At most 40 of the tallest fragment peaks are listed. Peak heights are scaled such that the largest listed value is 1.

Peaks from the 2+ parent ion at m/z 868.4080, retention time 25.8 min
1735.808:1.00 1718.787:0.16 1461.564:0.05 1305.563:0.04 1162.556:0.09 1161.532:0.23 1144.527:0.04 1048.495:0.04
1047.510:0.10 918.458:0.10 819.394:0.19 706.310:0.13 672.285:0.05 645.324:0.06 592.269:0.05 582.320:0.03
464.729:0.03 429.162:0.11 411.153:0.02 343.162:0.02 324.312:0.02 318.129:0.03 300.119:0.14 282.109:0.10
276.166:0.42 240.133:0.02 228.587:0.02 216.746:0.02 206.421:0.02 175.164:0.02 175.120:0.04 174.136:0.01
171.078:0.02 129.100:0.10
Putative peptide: [+42.0106]-SSTEKNEVINSNDTR, probability 99%
Bonds covered: 10 of 14
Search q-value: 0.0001
Protein: Major facilitator superfamily-related transporter, putative (PF3D7_0614300, C6KSY4)
Residues the ladder does not order: S1-T3, S11-D13
Identified fragments: 1735.808 prec | 276.166 y2 | 1161.532 y10 | 819.394 y7 | 300.119 b3-H2O | 706.310 y6 | 429.162 b4-H2O | 1047.510 y9 | 918.458 y8 | 645.324 y11 2+ | 672.285 b6-NH3 | 592.269 y5 | 1144.527 b10 | 175.120 y1 | 318.129 b3 | 343.162 int. NEV

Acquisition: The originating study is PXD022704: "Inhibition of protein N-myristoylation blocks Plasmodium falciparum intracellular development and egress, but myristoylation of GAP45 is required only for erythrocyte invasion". The sample is from Plasmodium falciparum 3D7. The study tests how inhibiting N-myristoyltransferase with IMP-1002 during schizogony affects protein myristoylation in synchronized blood-stage Plasmodium falciparum. Parasites were metabolically labelled with the myristic acid analogue YnMyr for 11 hours (34 to 45 hours post-invasion) in the presence of IMP-1002 or DMSO. Labelled proteins were click-tagged, enriched on neutravidin and quantified label-free, with 3 biological replicates each injected 3 times. Saponin-lysed parasites; YnMyr-labelled proteins clicked to AzTB biotin, neutravidin-enriched, reduced, alkylated, on-bead trypsin digested, StageTip desalted; nanoLC C18 50 cm, Q Exactive DDA HCD, label-free quantification. Conditions of this sample: strain: 3D7; material: schizont-stage parasites (saponin-lysed infected erythrocytes); treatment: vehicle (DMSO); time: 11 hours labelling, 34 to 45 hours post-invasion; medium: RPMI 1640 with Albumax II; extract: YnMyr-labelled proteins, neutravidin enriched. enzyme=trypsin. The peptides were measured on Q Exactive.